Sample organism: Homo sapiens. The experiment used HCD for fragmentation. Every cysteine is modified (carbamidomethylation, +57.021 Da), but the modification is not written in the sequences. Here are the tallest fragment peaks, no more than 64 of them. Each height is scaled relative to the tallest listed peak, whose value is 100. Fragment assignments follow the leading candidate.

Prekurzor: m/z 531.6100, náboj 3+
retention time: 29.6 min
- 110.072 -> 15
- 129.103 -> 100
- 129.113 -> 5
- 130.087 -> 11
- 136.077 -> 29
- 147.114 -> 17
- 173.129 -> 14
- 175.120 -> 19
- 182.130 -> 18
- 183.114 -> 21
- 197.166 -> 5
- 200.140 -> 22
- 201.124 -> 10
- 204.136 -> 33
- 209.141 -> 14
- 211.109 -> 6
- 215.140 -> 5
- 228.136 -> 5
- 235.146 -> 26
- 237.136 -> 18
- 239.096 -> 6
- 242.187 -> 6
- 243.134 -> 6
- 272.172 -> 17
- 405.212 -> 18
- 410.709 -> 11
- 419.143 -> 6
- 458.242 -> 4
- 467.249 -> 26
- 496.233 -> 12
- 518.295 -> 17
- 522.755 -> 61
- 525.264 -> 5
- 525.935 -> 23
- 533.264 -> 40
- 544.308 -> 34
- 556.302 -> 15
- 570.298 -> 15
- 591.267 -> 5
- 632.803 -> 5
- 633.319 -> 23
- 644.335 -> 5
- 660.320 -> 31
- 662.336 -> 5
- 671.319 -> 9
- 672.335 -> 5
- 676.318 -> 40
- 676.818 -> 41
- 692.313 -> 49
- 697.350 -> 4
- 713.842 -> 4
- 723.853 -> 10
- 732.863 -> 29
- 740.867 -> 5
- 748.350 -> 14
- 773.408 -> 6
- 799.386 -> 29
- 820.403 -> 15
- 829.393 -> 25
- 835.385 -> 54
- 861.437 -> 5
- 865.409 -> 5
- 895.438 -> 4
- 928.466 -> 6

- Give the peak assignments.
  147.114  y1 +K
204.136  y2 +G
591.267  y5 +EEE
692.313  y6 +T
820.403  y7 +K
410.709  y7++
467.249  y8++ +L
632.803  y11++ +TDD
676.318  y12++ +S
732.863  y13++ +L
242.187  b2 +KL
660.320  b6
773.408  b7 +L
723.853  b13++
129.103  y1-H2O
130.087  y1-NH3
458.242  y8-H2O++
525.935  parent-NH3+++
419.143  internal STDD
676.818  y12++ iso1

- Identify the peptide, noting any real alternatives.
  1. KLSTDDLKTEEEGK 0.99

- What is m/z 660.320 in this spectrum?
  The peak at m/z 660.320 is the ion b6, which here means the first 6 residues (KLSTDD), charge 1+.

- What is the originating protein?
  Sodium channel regulatory subunit beta-2 (SCN2B, O60939), residues 190 to 203.

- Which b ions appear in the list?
  b2, b6, b7 and b13.

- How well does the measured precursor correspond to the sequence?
  The error is +8.8 ppm relative to the theoretical m/z of 531.6053.